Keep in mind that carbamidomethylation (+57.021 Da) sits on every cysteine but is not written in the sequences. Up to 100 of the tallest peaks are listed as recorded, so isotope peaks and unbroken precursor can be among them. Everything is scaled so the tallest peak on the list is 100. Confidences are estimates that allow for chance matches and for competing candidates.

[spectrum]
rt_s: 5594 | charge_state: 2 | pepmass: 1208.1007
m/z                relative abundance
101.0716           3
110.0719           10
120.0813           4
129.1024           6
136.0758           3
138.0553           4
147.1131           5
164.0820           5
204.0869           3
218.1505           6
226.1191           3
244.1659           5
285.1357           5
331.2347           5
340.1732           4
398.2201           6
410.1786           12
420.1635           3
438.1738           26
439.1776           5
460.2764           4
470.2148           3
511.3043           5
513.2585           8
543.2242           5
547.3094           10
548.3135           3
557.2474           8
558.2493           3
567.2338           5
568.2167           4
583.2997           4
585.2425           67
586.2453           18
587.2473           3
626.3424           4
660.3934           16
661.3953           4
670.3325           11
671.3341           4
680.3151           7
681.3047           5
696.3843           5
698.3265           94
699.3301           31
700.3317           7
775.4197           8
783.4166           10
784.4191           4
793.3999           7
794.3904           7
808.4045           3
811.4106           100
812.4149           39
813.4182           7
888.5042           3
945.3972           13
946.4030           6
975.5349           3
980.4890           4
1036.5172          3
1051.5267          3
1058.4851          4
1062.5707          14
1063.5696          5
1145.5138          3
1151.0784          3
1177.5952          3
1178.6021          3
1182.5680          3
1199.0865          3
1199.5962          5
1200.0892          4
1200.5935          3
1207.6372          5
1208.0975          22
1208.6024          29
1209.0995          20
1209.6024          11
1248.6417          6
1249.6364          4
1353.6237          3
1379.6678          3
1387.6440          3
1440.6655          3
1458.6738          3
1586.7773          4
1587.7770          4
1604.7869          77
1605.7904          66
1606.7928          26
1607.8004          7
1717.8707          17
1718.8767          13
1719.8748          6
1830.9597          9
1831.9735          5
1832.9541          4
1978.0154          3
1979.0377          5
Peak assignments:
imm. Q	101.0716
imm. H	110.0719
imm. F	120.0813
y1-H2O	129.1024
y1	147.1131
y2	218.1505
int(PQ)	226.1191
int(HF)	285.1357
y3	331.2347
int(HFI)	398.2201
a4	410.1786
b4-H2O	420.1635
b4	438.1738
b4 iso1	439.1776
y4	460.2764
int(GQHF)	470.2148
int(HFII)	511.3043
int(PQMAD)	543.2242
y5	547.3094
y5 iso1	548.3135
a5	557.2474
a5 iso1	558.2493
b5-H2O	567.2338
b5-NH3	568.2167
b5	585.2425
b5 iso1	586.2453
b5 iso2	587.2473
y6	660.3934
y6 iso1	661.3953
a6	670.3325
a6 iso1	671.3341
b6-H2O	680.3151
b6-NH3	681.3047
b6	698.3265
b6 iso1	699.3301
b6 iso2	700.3317
y7	775.4197
a7	783.4166
a7 iso1	784.4191
b7-H2O	793.3999
b7-NH3	794.3904
b7	811.4106
b7 iso1	812.4149
b7 iso2	813.4182
y8	888.5042
y9	975.5349
b9	1036.5172
y10	1062.5707
y10 iso1	1063.5696
y11	1177.5952
y11 iso1	1178.6021
parent-H2O++	1199.0865
parent-NH3++	1199.5962
parent-NH3++ iso1	1200.0892
parent-NH3++ iso2	1200.5935
parent++	1208.0975
parent++ iso1	1208.6024
parent++ iso2	1209.0995
parent++ iso3	1209.6024
y12	1248.6417
y12 iso1	1249.6364
b12	1353.6237
y13	1379.6678
b13	1440.6655
y15-H2O	1586.7773
y15-H2O iso1	1587.7770
y15	1604.7869
y15 iso1	1605.7904
y15 iso2	1606.7928
y15 iso3	1607.8004
y16	1717.8707
y16 iso1	1718.8767
y16 iso2	1719.8748
y17	1830.9597
y17 iso1	1831.9735
y18	1978.0154
Peptide candidates:
- N(deam)GQHFIIPQMADSSLDLSELAK 0.50
- NGQ(deam)HFIIPQMADSSLDLSELAK 0.50

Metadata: The biological source of the sample is Homo sapiens. Conditions of this sample: material: kidney tissue; method: LC-MS/MS, Q Exactive HF. Protein digestion was performed with trypsin. The fragmentation method was HCD.